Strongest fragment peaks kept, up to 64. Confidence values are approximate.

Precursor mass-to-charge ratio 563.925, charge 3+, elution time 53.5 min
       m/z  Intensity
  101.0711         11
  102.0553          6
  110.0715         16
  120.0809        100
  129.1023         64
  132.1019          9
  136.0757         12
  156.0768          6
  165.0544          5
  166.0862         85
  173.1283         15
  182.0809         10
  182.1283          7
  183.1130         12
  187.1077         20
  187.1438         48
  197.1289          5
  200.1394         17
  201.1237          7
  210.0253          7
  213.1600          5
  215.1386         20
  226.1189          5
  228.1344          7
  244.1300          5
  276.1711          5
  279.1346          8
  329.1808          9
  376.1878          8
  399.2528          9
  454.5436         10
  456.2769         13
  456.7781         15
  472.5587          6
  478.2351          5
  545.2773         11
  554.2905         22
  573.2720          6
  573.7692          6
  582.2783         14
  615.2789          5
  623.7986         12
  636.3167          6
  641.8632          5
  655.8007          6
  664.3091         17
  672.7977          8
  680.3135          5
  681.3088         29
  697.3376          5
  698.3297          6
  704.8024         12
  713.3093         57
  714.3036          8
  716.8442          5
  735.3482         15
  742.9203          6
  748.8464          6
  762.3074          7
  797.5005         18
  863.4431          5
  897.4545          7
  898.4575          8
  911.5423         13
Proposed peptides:
* KFC(cam)EVAKENGM(ox)DVF, 0.99
PTMs: carbamidomethylation on C3 and oxidation on M11
Formula: C73H112N18O24S2
Calculated mass: 1688.7538 Da
Matched intensity: 38%
Bonds covered: 8 of 13
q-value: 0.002
Protein match: Pyruvate carboxylase, mitochondrial (PC, P11498)
Position in protein: 661-674
Organism: Homo sapiens
Order not fixed by the main ion series: K1-F2, C3-V5, E8-G10
Interpreted peaks:
  102.0553 immonium E
  120.0809 immonium F
  166.0862 y_1+
  276.1711 b_2+
  329.1808 internal AKE
  573.2720 b_10-H2O++
  573.7692 b_10-NH3++
  582.2783 b_10++
  636.3167 a_5+
  655.8007 b_11++
  664.3091 b_5+
  704.8024 b_12-NH3++
  713.3093 b_12++
  735.3482 b_6+
  863.4431 b_7+

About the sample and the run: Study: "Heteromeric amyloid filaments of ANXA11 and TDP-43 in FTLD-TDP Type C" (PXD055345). Sample species: Homo sapiens. The sample: material: prefrontal cortex, sarkosyl-insoluble filament extract; clinical group: FTLD-TDP type C; extract: sarkosyl-insoluble, chymotrypsin digest; fraction: 2. Protease: chymotrypsin. Instrument and fragmentation method: Q Exactive Plus, HCD.